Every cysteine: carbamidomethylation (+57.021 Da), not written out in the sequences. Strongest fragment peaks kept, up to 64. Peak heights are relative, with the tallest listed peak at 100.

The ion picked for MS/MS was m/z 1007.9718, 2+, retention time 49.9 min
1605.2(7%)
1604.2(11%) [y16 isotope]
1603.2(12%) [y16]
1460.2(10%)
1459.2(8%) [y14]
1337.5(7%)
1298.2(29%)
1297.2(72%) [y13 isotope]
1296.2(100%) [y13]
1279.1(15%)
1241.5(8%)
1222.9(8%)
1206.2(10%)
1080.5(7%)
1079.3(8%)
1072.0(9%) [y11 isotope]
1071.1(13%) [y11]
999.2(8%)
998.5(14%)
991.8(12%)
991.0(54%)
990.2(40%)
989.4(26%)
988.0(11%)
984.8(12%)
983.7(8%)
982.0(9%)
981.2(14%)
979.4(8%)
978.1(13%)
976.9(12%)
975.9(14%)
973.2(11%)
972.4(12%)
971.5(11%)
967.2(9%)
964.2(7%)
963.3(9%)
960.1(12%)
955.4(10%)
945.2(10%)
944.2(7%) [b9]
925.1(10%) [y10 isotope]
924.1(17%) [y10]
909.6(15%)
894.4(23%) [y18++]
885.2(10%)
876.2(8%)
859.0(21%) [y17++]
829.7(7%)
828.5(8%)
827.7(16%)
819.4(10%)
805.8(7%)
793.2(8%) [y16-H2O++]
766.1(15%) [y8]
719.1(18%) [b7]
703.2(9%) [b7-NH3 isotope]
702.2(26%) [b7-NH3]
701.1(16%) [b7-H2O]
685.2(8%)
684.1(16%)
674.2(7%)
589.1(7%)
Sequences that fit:
- INALGSYPQFGTSGSSDDAK 0.90
Molecular formula: C86H131N23O33
Calculated mass: 2013.9280 Da
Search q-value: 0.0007
Precursor neutral mass: 2013.929 Da
Peptide ends: one end was not made by the enzyme
Residues the ladder does not order: I1-N2, G5-S6, P8-Q9, G11-T12, S13-K20

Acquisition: Protein digestion was performed with trypsin. Precursors were fragmented using CID. Fragments were measured at unit resolution, so match them within 0.5 m/z.